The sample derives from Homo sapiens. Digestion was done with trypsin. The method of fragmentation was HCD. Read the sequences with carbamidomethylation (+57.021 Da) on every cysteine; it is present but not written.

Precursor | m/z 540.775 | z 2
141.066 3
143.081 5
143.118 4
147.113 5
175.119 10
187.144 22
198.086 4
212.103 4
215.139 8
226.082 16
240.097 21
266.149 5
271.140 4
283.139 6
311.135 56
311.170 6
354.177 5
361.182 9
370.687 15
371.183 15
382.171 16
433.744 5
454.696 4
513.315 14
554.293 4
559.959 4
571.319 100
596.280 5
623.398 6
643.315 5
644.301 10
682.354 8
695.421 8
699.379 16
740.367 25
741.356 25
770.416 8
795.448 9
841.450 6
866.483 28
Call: [Gln->pyro-Glu]-QQAAQPLGER
Estimated probability: 99%
Alternatives: none in contention
Elemental formula: C45H73N15O16 | Calculated monoisotopic mass: 1079.5360 Da | Cleavages seen: 6 of 9 | Source protein: Ethanolamine-phosphate cytidylyltransferase (PCYT2, Q99447) | Organism: Homo sapiens | Residues the ladder does not order: Q1-Q2, P6-L7, G8-E9
Matched peaks:
- internal AA, 143.081
- y1, 175.119
- a2, 212.103
- b2, 240.097
- internal QAA, 271.140
- a3, 283.139
- b3, 311.135
- a4, 354.177
- y3, 361.182
- b4, 382.171
- y5-17, 554.293
- y5, 571.319
- y6-17, 682.354
- y6, 699.379
- y7, 770.416
- y8, 841.450